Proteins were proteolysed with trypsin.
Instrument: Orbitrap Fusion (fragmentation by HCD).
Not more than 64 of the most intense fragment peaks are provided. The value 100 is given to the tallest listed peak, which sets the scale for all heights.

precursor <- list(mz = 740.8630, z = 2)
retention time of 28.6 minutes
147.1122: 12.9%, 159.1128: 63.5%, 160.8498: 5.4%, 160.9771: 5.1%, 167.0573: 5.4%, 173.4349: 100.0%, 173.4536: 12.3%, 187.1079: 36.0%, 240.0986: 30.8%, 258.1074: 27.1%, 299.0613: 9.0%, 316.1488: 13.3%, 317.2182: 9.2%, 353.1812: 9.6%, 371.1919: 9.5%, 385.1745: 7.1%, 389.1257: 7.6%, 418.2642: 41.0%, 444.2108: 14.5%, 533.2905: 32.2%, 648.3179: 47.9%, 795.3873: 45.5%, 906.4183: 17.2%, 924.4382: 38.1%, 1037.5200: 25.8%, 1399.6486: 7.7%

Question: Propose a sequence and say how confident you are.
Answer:
#1 SVEQIEFN(deam)DTGLK	confident

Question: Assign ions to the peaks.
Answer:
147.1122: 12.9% [y1], 159.1128: 63.5% [a2], 160.8498: 5.4% [?], 160.9771: 5.1% [?], 167.0573: 5.4% [?], 173.4349: 100.0% [?], 173.4536: 12.3% [?], 187.1079: 36.0% [b2], 240.0986: 30.8% [internal EQ-H2O], 258.1074: 27.1% [internal EQ], 299.0613: 9.0% [?], 316.1488: 13.3% [b3], 317.2182: 9.2% [y3], 353.1812: 9.6% [internal EQI-H2O], 371.1919: 9.5% [internal EQI], 385.1745: 7.1% [?], 389.1257: 7.6% [?], 418.2642: 41.0% [y4], 444.2108: 14.5% [b4], 533.2905: 32.2% [y5], 648.3179: 47.9% [y6], 795.3873: 45.5% [y7], 906.4183: 17.2% [y8-H2O], 924.4382: 38.1% [y8], 1037.5200: 25.8% [y9], 1399.6486: 7.7% [?]

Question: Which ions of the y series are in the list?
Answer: y1, y3, y4, y5, y6, y7, y8 and y9.

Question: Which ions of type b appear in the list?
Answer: b2, b3 and b4.